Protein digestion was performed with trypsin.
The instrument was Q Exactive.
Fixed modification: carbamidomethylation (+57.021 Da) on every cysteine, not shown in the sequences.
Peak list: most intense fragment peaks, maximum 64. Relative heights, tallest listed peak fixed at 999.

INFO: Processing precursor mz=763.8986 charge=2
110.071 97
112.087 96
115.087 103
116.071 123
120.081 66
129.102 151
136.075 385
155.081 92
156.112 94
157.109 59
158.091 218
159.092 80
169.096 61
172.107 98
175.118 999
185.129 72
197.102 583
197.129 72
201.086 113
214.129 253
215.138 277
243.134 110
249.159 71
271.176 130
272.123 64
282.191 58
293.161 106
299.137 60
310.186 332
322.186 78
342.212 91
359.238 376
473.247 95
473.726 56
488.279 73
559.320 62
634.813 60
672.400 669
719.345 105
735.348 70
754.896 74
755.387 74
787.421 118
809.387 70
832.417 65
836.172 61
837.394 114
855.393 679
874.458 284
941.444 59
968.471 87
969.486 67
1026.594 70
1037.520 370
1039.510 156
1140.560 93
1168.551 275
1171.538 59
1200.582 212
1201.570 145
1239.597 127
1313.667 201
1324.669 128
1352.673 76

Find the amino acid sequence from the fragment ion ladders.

The neutral mass calculated from the precursor m/z 763.8986 and charge 2+ is 1525.783 Da.

With water plus a proton (19.018) as the starting point, the y ladder from the C-terminus reads:
y1 175.118: +156.100 = R
y3 359.238: +184.120 = a gap (could be A + L/I, in either order)
y4 488.279: +129.041 = E
y5 559.320: +71.041 = A
y6 672.400: +113.080 = L/I
y7 787.421: +115.021 = D
y8 874.458: +87.037 = S
y9 1037.520: +163.062 = Y
y10 1200.582: +163.062 = Y
y11 1313.667: +113.085 = L/I
Final y -> MH+: 213.12 = a gap (could be G + R, or N + V, in either order)

Reading from the N-terminal end, the b series starts at a proton (1.007):
b2 214.129: +213.122 = a gap (could be G + R, or N + V, in either order)
b ion 855.393: +641.264 = residues left unassigned
b ion 968.471: +113.078 = L/I
b ion 1039.510: +71.039 = A
b ion 1168.551: +129.041 = E
b ion 1239.597: +71.046 = A
b ion 1352.673: +113.076 = L/I
Going from the last b ion to the whole peptide (MH+ minus water): 156.11 = R

Partial sequence: (213.122 Da)LYYSDLAEALR. L = Leu or Ile.

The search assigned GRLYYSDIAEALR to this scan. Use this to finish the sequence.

213.122: GR, 213.123 by calculation
Whole peptide: calculated 1525.789 Da, measured 1525.783.

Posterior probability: 0.99
Annotated peaks:
175.118 → y1
855.393 → b7
672.400 → y6
197.102 → b2-NH3
136.075 → Y immonium
359.238 → y3
1037.520 → y9
310.186 → b3-NH3
874.458 → y8
1168.551 → b10
214.129 → b2
158.091 → y1-NH3
1200.582 → y10
1313.667 → y11
1039.510 → b9
271.176 → y2-NH3
1239.597 → b11
787.421 → y7
201.086 → int. AE
112.087 → R-NH3 immonium
473.247 → b4-NH3
1140.560 → a10
342.212 → y3-NH3
968.471 → b8
1352.673 → b12
755.387 → prec-NH3^2+
754.896 → prec-H2O^2+
488.279 → y4
185.129 → int. IA
272.123 → int. AEA
559.320 → y5
157.109 → y1-H2O